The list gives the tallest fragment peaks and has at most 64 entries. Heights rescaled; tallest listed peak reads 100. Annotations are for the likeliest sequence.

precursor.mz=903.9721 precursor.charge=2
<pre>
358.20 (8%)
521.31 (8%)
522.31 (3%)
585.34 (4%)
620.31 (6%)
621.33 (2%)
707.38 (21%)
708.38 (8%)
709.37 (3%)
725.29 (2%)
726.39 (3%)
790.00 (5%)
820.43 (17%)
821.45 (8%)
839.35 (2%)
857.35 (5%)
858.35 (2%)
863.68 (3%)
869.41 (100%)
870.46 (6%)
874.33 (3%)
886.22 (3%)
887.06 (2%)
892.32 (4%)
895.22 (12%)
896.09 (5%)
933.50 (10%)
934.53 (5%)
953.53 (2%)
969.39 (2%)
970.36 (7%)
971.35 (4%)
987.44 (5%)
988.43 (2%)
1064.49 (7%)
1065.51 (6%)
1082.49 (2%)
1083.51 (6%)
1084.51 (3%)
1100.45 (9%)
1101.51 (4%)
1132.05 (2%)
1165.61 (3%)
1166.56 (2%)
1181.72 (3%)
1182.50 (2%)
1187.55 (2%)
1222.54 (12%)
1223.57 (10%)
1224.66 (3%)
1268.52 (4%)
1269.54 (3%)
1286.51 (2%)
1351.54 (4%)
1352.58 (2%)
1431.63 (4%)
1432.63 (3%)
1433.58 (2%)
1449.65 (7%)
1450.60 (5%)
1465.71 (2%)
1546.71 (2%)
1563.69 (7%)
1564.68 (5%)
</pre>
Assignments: {"y6": 707.38, "y7": 820.43, "parent-H2O²⁺": 895.22, "y11": 1222.54, "y11 13C": 1223.57, "y8": 933.50, "b10": 1100.45, "y7 13C": 821.45, "y4": 521.31, "y6 13C": 708.38, "y3": 358.20, "b14": 1563.69, "b9-NH3": 970.36, "y9": 1064.49, "b13": 1449.65, "y5": 620.31, "b10-NH3": 1083.51, "y9 13C": 1065.51, "y8 13C": 934.53, "b14 13C": 1564.68, "b13 13C": 1450.60, "b8-NH3": 857.35, "y14²⁺": 790.00, "b9": 987.44, "b10 13C": 1101.51, "b9-NH3 13C": 971.35, "b13-H2O": 1431.63, "b5": 585.34, "b12-H2O": 1268.52, "b10-NH3 13C": 1084.51, "y10": 1165.61, "b7-NH3": 726.39, "b8": 874.33, "y4 13C": 522.31, "b9 13C": 988.43, "b9-H2O": 969.39, "b12": 1286.51, "b11": 1187.55, "y5 13C": 621.33, "b14-NH3": 1546.71, "y10 13C": 1166.56, "b7-H2O": 725.29, "b10-H2O": 1082.49, "b8-NH3 13C": 858.35, "y13": 1465.71}
Ranking:
#1 LDLNEGTMILSVYNPK (confident)
PTMs: none | Formula: C80H131N19O26S | Precursor mass error: +3.5 ppm | Measured neutral mass: 1805.930 Da | Residues the ladder does not order: L1-D2, N4-E5, P15-K16

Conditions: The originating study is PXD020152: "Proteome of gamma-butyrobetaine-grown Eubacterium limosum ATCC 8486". Sample origin: Eubacterium limosum. Recorded for this sample: strain: ATCC 8486; genome: CP019962.1; material: cells; treatment: gamma-butyrobetaine as growth substrate; dose: 50 mM; medium: defined anaerobic low salt medium. Digestion was done with trypsin. The mass spectrometer used for acquisition was Orbitrap Fusion. Fragment m/z values are accurate only to about 0.5.